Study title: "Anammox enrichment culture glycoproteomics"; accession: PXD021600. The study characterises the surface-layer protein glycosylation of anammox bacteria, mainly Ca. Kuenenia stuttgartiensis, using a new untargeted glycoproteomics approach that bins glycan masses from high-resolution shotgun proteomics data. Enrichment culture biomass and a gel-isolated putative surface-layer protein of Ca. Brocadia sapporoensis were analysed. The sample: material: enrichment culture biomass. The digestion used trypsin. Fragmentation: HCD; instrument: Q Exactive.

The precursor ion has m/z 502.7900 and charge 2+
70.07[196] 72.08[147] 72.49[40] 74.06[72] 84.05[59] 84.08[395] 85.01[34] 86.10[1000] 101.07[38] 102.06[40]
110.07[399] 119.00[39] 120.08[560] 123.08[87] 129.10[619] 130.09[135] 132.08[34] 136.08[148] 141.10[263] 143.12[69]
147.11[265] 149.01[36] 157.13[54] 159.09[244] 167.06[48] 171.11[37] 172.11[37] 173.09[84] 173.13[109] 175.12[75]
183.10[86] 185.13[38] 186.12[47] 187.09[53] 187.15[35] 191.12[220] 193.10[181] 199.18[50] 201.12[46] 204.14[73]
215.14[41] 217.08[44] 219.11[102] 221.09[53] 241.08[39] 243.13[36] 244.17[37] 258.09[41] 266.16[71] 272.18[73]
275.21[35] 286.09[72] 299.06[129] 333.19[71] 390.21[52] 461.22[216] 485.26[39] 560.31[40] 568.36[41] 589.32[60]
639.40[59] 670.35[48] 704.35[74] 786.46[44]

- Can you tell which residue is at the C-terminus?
  K, that is, lysine.

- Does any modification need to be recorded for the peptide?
  No, there is none to report.

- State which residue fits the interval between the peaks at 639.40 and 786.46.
  The separation is 147.06, consistent with phenylalanine (F) at residue mass 147.07.

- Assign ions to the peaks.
  147.11 is y1, 275.21 is y2, 568.36 is y5, 639.40 is y6, 786.46 is y7, 219.11 is b2, 129.10 is y1-18, 130.09 is y1-17, 191.12 is a2, 72.08 is immonium V, 84.08 is immonium K-17, 110.07 is immonium H, 120.08 is immonium F

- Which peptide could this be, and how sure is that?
  - FAFAGVHKK: 0.95

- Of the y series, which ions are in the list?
  y1, y2, y5, y6 and y7.